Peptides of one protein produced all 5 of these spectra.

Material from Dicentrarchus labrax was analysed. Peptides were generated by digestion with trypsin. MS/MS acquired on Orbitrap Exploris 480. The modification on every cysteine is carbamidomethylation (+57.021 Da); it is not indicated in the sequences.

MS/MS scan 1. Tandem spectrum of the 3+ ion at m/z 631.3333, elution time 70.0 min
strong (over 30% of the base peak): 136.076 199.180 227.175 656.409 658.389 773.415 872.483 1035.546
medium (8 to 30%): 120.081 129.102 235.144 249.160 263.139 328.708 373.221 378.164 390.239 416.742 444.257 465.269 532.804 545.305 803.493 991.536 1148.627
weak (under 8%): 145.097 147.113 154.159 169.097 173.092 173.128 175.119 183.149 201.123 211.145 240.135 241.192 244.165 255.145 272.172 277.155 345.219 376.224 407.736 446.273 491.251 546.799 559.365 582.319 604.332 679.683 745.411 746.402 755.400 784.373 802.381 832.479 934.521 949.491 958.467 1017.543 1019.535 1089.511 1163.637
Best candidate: AKM[+15.9949]EGTPAVGMFPLTLGR, probability 0.99
Annotated peaks:
120.081  F immonium
175.119  y1
328.708  y6 2+
446.273  y4
559.365  y5
656.409  y6
773.415  y15 2+
784.373  b8-H2O
802.381  b8
934.521  y8
958.467  b10
991.536  y9
1089.511  b11
Apparently also in the isolation window: ILYVDLTATPR/2 at m/z 631.36, with b2 227.175, y2 272.172, y3 373.221, b3 390.239, y4 444.257, y5 545.305, b5 604.332, y6 658.389, y8 872.483, y9 1035.546, y10 1148.627

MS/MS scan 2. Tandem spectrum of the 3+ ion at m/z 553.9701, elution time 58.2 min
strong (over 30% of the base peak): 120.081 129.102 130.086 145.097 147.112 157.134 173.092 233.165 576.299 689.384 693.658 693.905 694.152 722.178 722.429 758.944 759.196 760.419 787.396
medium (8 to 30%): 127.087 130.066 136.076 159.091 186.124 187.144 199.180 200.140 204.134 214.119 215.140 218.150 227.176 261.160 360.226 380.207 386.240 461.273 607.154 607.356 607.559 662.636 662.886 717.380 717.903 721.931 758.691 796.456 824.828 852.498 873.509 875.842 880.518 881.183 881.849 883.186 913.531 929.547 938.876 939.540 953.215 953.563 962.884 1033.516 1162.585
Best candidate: LEKTEWIALDTGVGK, probability 0.99
Annotated peaks:
129.102  y1-H2O
130.086  y1-NH3
147.112  y1
159.091  W immonium
186.124  y2-H2O
204.134  y2
214.119  internal GVG
215.140  a2
360.226  y4
461.273  y5
576.299  y6
689.384  y7
760.419  y8
787.396  b6
873.509  y9

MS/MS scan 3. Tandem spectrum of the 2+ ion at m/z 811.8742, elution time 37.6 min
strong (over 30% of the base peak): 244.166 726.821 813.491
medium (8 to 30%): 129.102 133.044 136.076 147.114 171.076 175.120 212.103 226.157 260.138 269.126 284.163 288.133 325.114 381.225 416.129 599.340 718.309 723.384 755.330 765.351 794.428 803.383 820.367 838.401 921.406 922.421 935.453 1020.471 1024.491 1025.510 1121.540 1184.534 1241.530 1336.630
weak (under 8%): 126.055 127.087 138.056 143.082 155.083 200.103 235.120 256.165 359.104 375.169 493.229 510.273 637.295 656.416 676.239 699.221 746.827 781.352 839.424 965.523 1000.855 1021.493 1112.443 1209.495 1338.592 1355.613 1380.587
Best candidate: LGPNGCWDNVEHPK, probability 0.99
Annotated peaks:
129.102  y1-H2O
133.044  C(cam) immonium
147.114  y1
226.157  y2-H2O
244.166  y2
269.126  internal GPN
381.225  y3
510.273  y4
718.309  y12-NH3 2+
723.384  y6
726.821  y12 2+
746.827  y13-NH3 2+
755.330  y13 2+
838.401  y7
1024.491  y8
1184.534  y9
1241.530  y10

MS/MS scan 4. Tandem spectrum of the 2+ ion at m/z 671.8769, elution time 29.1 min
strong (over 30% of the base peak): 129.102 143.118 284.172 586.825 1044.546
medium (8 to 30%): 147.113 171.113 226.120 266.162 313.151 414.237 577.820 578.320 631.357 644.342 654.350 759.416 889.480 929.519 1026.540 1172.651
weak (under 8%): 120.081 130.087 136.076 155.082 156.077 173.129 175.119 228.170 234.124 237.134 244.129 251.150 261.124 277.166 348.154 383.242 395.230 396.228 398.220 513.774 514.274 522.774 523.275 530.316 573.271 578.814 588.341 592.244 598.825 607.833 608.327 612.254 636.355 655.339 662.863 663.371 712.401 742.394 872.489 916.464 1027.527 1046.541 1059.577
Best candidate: AVKDGLQTFVHK, probability 0.99
Annotated peaks:
120.081  F immonium
129.102  y1-H2O
130.087  y1-NH3
143.118  a2
147.113  y1
171.113  b2
228.170  internal VK
237.134  internal VH
244.129  internal KD
266.162  y2-H2O
284.172  y2
383.242  y3
396.228  b4-H2O
398.220  b8-H2O 2+
414.237  b4
513.774  y9-H2O 2+
514.274  y9-H2O 2+ isotope
522.774  y9 2+
523.275  y9 2+ isotope
530.316  y4
577.820  y10-H2O 2+
578.320  y10-NH3 2+
586.825  y10 2+
598.825  b11 2+
631.357  y5
636.355  y11 2+
662.863  prec-H2O 2+
663.371  prec-NH3 2+
712.401  b7
742.394  y6-NH3
759.416  y6
872.489  y7
929.519  y8
1026.540  y9-H2O
1027.527  y9-NH3
1044.546  y9
1059.577  b10
1172.651  y10

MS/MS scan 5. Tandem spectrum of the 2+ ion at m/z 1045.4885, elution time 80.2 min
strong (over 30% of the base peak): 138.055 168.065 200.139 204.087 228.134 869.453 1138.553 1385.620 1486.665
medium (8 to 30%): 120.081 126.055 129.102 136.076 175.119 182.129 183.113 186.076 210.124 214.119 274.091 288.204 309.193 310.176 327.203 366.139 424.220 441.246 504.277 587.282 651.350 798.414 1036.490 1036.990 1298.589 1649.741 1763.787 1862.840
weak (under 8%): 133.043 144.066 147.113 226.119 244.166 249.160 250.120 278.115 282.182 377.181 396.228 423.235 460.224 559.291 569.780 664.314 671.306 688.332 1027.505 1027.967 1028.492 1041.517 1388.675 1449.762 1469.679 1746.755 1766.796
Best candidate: QVVNYTSCPGDAFFSEIR, probability 0.99
Annotated peaks:
120.081  F immonium
133.043  C(cam) immonium
136.076  Y immonium
175.119  y1
200.139  a2
210.124  b2-H2O
214.119  internal VN
228.134  b2
250.120  internal NY-CO
278.115  internal NY
288.204  y2
309.193  b3-H2O
310.176  b3-NH3
327.203  b3
377.181  internal VNY
423.235  b4-H2O
424.220  b4-NH3
441.246  b4
504.277  y4
569.780  y10 2+
587.282  b5-NH3
651.350  y5
688.332  b6-NH3
798.414  y6
869.453  y7
1036.490  prec-H2O 2+
1036.990  prec-H2O 2+ isotope
1138.553  y10
1298.589  y11
1385.620  y12
1486.665  y13
1649.741  y14
1746.755  y15-NH3
1763.787  y15
1862.840  y16

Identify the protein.
N-acetylmuramoyl-L-alanine amidase (pglyrp2, A0A8P4G1N3).

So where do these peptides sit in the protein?
AKMEGTPAVGMFPLTLGR (141-158), LGPNGCWDNVEHPK (176-189), LEKTEWIALDTGVGK (286-300), AVKDGLQTFVHK (301-312), QVVNYTSCPGDAFFSEIR (461-478).

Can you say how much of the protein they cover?
16% (77 of 485 residues).